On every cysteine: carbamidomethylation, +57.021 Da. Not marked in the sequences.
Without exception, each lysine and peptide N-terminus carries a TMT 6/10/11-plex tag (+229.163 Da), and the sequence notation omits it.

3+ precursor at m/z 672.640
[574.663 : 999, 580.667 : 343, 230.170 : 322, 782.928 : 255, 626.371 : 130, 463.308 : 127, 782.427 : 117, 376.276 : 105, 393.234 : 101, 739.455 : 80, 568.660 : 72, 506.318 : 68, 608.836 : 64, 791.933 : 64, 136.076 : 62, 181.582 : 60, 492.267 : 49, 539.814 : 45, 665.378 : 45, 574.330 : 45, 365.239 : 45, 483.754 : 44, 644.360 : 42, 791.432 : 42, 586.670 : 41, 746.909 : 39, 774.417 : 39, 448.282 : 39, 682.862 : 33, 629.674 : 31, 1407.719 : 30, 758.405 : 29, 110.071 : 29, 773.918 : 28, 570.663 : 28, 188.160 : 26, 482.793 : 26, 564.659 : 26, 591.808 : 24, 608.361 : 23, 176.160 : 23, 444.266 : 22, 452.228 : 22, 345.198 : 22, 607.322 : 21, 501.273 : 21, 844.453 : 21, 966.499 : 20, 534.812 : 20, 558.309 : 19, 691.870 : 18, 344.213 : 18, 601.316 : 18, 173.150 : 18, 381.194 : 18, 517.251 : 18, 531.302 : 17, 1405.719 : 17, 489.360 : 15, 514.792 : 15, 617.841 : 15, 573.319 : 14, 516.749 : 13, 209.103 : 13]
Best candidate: YLS(ph)S(ph)NS(ph)RLYSK (prob. 99%)
Calculated monoisotopic mass: 2014.8973 Da; Bond coverage: 7 of 10; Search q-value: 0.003; Protein: Protein CINCH (PF3D7_0407800, Q9U0K8); Residues: 1848-1858; Protein's organism: Plasmodium falciparum; Neutral mass: 2014.898 Da
Annotated peaks:
[574.663 : 999 [none], 580.667 : 343 [none], 230.170 : 322 [whole tag], 782.928 : 255 [none], 626.371 : 130 [y3], 463.308 : 127 [y2], 782.427 : 117 [none], 376.276 : 105 [y1], 393.234 : 101 [b1], 739.455 : 80 [y4], 568.660 : 72 [none], 506.318 : 68 [b2], 608.836 : 64 [none], 791.933 : 64 [none], 136.076 : 62 [imm Y], 181.582 : 60 [none], 492.267 : 49 [none], 539.814 : 45 [y7-H3PO4++], 665.378 : 45 [none], 574.330 : 45 [none], 365.239 : 45 [a1], 483.754 : 44 [none], 644.360 : 42 [none], 791.432 : 42 [none], 586.670 : 41 [none], 746.909 : 39 [none], 774.417 : 39 [none], 448.282 : 39 [y5++], 682.862 : 33 [none], 629.674 : 31 [none], 1407.719 : 30 [none], 758.405 : 29 [none], 110.071 : 29 [none], 773.918 : 28 [none], 570.663 : 28 [none], 188.160 : 26 [none], 482.793 : 26 [y6-H3PO4++], 564.659 : 26 [none], 591.808 : 24 [none], 608.361 : 23 [y3-H2O], 176.160 : 23 [none], 444.266 : 22 [none], 452.228 : 22 [none], 345.198 : 22 [none], 607.322 : 21 [none], 501.273 : 21 [none], 844.453 : 21 [none], 966.499 : 20 [none], 534.812 : 20 [none], 558.309 : 19 [none], 691.870 : 18 [none], 344.213 : 18 [none], 601.316 : 18 [none], 173.150 : 18 [none], 381.194 : 18 [none], 517.251 : 18 [none], 531.302 : 17 [none], 1405.719 : 17 [none], 489.360 : 15 [none], 514.792 : 15 [none], 617.841 : 15 [none], 573.319 : 14 [none], 516.749 : 13 [none], 209.103 : 13 [none]]

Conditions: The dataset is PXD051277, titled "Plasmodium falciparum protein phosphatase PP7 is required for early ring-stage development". Taxon: Plasmodium falciparum 3D7. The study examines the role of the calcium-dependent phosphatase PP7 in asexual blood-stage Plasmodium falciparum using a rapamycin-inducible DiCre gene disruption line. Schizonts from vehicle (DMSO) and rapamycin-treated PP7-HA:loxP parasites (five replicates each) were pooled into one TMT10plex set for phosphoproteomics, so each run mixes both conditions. Sample details: strain: 3D7 DiCre PP7-HA:loxP; material: schizonts (saponin-lysed parasite pellet); medium: RPMI 1640 with Albumax II in human erythrocytes; extract: SMOAC phosphopeptide enrichment, basic reversed-phase fractionation; tmt channels: vehicle (DMSO) vs rapamycin-induced PP7 disruption, 5 each; fraction: fraction 4. Protease used: trypsin. Fragmentation by HCD; spectra measured on Orbitrap Eclipse.